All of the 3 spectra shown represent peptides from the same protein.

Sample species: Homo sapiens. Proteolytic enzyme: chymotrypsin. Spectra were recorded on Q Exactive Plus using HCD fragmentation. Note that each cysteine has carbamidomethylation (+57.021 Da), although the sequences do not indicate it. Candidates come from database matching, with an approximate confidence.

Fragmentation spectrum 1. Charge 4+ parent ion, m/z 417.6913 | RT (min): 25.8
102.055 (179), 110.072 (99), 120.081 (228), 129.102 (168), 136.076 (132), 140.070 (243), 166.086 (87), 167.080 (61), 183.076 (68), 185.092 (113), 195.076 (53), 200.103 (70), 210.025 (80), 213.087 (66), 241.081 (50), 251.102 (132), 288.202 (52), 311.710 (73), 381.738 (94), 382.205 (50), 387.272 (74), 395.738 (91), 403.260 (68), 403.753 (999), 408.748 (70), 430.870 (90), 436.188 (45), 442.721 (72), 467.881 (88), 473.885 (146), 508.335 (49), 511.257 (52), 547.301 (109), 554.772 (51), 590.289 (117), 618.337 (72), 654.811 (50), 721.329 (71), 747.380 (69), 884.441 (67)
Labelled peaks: 288.202 = y2 +RL; 387.272 = y3 +V; 547.301 = y4 +C; 618.337 = y5 +A; 747.380 = y6 +E; 884.441 = y7 +H; 442.721 = y7 2+; 511.257 = y8 2+ +H; 554.772 = y9 2+ +S; 590.289 = y10 2+ +A; 654.811 = y11 2+ +E; 213.087 = b2-H2O; 102.055 = a1; 110.072 = imm. H
Possible sequences:
- ETEEASHHEACVRL (prob. 0.99)

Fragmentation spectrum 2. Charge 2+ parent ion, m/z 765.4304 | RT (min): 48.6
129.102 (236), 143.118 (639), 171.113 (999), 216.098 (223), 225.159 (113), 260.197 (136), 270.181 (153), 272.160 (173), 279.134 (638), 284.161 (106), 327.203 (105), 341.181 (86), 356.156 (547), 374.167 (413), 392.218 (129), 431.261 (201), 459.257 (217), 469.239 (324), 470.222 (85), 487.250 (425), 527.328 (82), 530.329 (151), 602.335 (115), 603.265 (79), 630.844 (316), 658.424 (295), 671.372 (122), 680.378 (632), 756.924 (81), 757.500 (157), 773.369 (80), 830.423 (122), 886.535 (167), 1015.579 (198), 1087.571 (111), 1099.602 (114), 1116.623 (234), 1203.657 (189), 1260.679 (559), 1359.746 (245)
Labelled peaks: 260.197 = y2 +KL; 431.261 = y4 +GN; 530.329 = y5 +V; 658.424 = y6 +K; 757.500 = y7 +V; 886.535 = y8 +E; 1015.579 = y9 +E; 1116.623 = y10 +T; 1203.657 = y11 +S; 602.335 = y11 2+; 1260.679 = y12 +G; 630.844 = y12 2+; 1359.746 = y13 +V; 680.378 = y13 2+; 171.113 = b2 +AV; 270.181 = b3 +V; 327.203 = b4 +G; 773.369 = b8; 1099.602 = b11 +VKV; 671.372 = y13-H2O 2+; 143.118 = a2; 756.924 = prec-NH3 2+
Possible sequences:
- AVVGSTEEVKVGNKL (prob. 0.99)

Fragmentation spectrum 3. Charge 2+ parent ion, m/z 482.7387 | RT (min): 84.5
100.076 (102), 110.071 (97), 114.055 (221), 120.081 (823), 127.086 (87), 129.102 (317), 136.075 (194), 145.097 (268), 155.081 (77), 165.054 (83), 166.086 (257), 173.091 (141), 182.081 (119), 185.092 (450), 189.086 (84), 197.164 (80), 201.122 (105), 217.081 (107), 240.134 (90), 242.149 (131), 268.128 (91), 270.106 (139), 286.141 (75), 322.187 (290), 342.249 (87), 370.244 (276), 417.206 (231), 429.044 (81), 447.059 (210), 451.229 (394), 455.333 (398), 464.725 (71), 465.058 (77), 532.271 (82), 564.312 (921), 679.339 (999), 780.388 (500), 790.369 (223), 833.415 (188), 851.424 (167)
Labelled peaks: 166.086 = y1 +F; 322.187 = y2 +R; 451.229 = y3 +E; 564.312 = y4 +L; 679.339 = y5 +D; 780.388 = y6 +T; 851.424 = y7 +A; 114.055 = b1 +[Acetyl]-A; 185.092 = b2 +A; 286.141 = b3 +T; 833.415 = y7-H2O; 417.206 = y7-H2O 2+; 268.128 = b3-H2O; 145.097 = int. AT-CO; 155.081 = int. AT-H2O; 173.091 = int. AT; 189.086 = int. TD-CO; 217.081 = int. TD; 120.081 = imm. F
Possible sequences:
- [Acetyl]-AATDLERF (prob. 0.99)

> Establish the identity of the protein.
Septin-8 (SEPTIN8, Q92599).

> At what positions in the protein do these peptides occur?
AATDLERF (2-9), ETEEASHHEACVRL (70-83), AVVGSTEEVKVGNKL (238-252).

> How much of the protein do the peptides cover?
Residue count: 37 covered of 483 total (8%).